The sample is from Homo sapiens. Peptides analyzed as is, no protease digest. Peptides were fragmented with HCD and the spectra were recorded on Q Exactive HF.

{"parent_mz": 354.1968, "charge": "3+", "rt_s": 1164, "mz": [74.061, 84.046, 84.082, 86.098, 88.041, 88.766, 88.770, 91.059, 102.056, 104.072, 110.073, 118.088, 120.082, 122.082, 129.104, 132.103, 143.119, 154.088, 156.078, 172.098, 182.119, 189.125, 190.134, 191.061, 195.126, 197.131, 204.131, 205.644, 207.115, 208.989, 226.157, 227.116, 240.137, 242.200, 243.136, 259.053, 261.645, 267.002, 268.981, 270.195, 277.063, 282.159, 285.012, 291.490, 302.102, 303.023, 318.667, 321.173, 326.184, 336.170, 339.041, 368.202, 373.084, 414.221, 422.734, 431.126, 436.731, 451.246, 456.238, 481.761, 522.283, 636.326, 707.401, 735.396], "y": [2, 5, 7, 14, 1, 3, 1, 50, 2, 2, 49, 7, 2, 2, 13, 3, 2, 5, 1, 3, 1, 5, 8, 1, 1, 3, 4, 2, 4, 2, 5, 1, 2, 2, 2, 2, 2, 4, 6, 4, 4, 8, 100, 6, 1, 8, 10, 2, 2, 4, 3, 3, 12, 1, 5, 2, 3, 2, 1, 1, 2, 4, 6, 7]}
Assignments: 86.10 -> imm L/I, 88.04 -> imm D, 110.07 -> imm H, 118.09 -> y1, 189.13 -> y2, 195.13 -> b3-H2O++, 204.13 -> b3++, 242.20 -> a2, 261.65 -> b4++, 270.20 -> b2, 318.67 -> b5++, 326.18 -> y3, 368.20 -> b6++, 436.73 -> b7++, 522.28 -> b4, 636.33 -> b5, 707.40 -> a6, 735.40 -> b6
Candidate sequences:
* RLHDNVHAV, probability 99%
Modified residues: none | Molecular formula: C45H73N17O13 | Calculated monoisotopic mass: 1059.5574 Da | Share of listed intensity explained: 30% | Bond coverage: 7 of 8 | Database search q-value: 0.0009 | Protein match: Rho-related GTP-binding protein RhoD (RHOD, O00212) | Protein positions: 174-182 | Measured neutral mass: 1059.569 Da | Order taken from the database: R1-L2